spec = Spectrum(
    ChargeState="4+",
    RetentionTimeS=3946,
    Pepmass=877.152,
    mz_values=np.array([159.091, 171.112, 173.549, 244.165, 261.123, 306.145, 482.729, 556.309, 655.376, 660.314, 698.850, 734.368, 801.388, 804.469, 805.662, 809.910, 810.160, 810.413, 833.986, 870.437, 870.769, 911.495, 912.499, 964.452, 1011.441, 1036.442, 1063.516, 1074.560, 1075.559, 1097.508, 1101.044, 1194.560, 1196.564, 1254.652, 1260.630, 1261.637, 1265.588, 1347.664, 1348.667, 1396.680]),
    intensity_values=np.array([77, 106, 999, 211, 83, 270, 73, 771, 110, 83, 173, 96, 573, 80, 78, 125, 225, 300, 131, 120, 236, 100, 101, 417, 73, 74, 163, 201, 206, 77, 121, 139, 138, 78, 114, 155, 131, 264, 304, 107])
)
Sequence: AVQGMLDFDYVC(+57.02)SRDEPSVAAMVYPFTGDHK
Estimated confidence: uncertain
Annotation:
171.112	b2
306.145	int FTG
482.729	y8²⁺
660.314	y12-NH3²⁺
801.388	y7
964.452	y8
1063.516	y9
1194.560	y10
1265.588	y11

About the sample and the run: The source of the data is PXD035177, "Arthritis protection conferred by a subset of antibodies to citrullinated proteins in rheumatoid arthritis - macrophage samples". The analysed material came from Mus musculus. Sample conditions: material: macrophage protein extract; treatment: LPS stimulation overnight; dose: 500 ng/ml LPS; extract: immunoprecipitation with biotinylated monoclonal antibody. Digest: trypsin. The instrument was Orbitrap Fusion Lumos, and the fragmentation method was HCD.